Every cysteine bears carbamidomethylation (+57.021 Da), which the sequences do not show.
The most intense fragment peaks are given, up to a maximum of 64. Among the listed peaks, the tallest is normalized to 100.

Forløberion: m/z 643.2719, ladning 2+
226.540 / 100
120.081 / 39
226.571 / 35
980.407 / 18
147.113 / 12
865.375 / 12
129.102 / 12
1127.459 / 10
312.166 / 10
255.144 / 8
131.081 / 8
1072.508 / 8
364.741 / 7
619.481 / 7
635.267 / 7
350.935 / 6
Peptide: GTFDDCQDTVK
Confidence in the match: 90%
Next best: none in contention
Calculated mass: 1284.5292 Da
Matched intensity: 37%
Protein match: threonine synthase (FOMPIDRAFT_1035557, S8EFZ7)
Position in protein: 202-212
Residues the ladder does not order: G1-T2, D5-V10
What each peak is:
226.540 / 100 <none>
120.081 / 39 <imm(F)>
226.571 / 35 <none>
980.407 / 18 <y8>
147.113 / 12 <y1>
865.375 / 12 <y7>
129.102 / 12 <y1-H2O>
1127.459 / 10 <y9>
312.166 / 10 <none>
255.144 / 8 <none>
131.081 / 8 <a2>
1072.508 / 8 <none>
364.741 / 7 <none>
619.481 / 7 <none>
635.267 / 7 <none>
350.935 / 6 <none>

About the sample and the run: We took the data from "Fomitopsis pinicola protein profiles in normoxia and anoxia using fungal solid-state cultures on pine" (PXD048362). The biological material was derived from Fomitopsis pinicola. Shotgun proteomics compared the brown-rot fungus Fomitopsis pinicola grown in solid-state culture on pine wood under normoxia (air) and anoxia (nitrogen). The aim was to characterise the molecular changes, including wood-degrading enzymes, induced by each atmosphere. The proteins had been digested by trypsin. Acquisition was done on Orbitrap Exploris 480.